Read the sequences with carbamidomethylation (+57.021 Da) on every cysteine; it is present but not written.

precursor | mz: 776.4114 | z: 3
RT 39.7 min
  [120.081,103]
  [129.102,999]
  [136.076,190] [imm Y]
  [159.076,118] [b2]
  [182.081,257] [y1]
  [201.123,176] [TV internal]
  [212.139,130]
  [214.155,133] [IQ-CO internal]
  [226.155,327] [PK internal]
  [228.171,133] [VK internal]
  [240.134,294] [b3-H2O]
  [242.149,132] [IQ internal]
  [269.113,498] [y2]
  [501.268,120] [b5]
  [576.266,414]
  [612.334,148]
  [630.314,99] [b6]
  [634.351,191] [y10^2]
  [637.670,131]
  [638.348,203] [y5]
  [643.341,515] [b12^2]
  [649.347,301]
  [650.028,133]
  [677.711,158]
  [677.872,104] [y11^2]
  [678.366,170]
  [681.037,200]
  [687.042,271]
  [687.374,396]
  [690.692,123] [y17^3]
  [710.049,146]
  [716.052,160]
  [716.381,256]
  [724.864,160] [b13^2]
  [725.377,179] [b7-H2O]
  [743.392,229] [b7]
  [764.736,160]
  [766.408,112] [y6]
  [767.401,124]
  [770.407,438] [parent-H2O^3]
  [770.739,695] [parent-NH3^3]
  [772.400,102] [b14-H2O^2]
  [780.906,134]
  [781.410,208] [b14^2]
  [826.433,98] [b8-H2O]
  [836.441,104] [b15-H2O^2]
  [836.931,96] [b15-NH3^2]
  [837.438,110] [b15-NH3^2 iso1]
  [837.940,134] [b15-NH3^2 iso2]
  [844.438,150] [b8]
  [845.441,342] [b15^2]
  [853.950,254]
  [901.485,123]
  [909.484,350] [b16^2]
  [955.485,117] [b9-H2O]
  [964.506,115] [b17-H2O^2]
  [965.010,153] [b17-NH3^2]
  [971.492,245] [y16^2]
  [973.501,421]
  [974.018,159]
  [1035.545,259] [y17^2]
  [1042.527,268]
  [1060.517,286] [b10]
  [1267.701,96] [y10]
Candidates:
1. GTVKDELTESPKYIQKQISY, 99%
PTMs: none
Molecular formula: C104H167N25O35
Theoretical neutral mass: 2326.2056 Da
Bond coverage: 16 of 19
Neutral mass: 2326.212 Da
Order not shown by the fragments: G1-T2, P11-K12, Q17-I18

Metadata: The sample comes from Homo sapiens. Recorded for this sample: strain: HEK 293T; extract: chymotrypsin digest. Proteins were subjected to digestion with chymotrypsin. Mass spectrometer: Q Exactive. Fragmentation method: HCD.